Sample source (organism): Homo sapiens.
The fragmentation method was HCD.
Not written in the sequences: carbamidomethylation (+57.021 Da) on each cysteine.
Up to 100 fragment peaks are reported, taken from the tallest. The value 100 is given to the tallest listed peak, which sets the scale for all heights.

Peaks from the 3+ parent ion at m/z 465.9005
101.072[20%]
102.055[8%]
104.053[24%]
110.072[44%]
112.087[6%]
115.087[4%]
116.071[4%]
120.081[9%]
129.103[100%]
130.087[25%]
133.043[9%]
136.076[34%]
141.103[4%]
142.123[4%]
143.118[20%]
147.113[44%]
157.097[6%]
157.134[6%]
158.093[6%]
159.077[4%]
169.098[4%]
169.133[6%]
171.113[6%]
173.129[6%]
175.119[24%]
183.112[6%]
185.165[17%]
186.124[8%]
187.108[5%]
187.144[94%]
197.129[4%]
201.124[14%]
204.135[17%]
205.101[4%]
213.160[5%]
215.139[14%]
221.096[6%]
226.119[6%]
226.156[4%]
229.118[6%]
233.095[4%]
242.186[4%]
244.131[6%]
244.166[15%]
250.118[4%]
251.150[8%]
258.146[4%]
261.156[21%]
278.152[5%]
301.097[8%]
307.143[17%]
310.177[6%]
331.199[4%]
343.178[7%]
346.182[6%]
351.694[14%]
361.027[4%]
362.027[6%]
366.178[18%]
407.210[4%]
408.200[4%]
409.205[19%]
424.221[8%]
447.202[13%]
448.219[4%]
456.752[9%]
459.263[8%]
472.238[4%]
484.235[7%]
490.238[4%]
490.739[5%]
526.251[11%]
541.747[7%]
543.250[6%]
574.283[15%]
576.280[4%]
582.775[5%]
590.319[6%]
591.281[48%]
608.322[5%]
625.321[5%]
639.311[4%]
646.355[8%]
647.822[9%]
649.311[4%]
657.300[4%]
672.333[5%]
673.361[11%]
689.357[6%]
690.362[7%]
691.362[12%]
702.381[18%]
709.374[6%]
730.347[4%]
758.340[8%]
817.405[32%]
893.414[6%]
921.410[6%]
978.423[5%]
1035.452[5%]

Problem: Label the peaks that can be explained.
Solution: 112.09 [imm. R-NH3] | 129.10 [y1-H2O] | 130.09 [y1-NH3] | 136.08 [imm. Y] | 147.11 [y1] | 186.12 [y2-H2O] | 187.11 [y2-NH3] | 187.14 [a2] | 197.13 [b2-H2O] | 204.14 [y2] | 215.14 [b2] | 244.13 [y3-NH3] | 261.16 [y3] | 424.22 [y4] | 484.24 [y9^2] | 541.75 [y10^2] | 591.28 [y11^2] | 639.31 [y6] | 647.82 [y12^2]

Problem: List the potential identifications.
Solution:
- TLVDRGDNTYGGK (almost certain)

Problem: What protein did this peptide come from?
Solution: Sterol carrier protein 2 (SCP2, P22307), residues 329 to 341.

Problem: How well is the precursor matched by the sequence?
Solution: Compared with the calculated m/z (465.9003), the error amounts to +0.5 ppm.

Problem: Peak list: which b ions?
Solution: b2.

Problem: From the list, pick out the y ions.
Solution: y1, y2, y3, y4, y6, y9, y10, y11 and y12.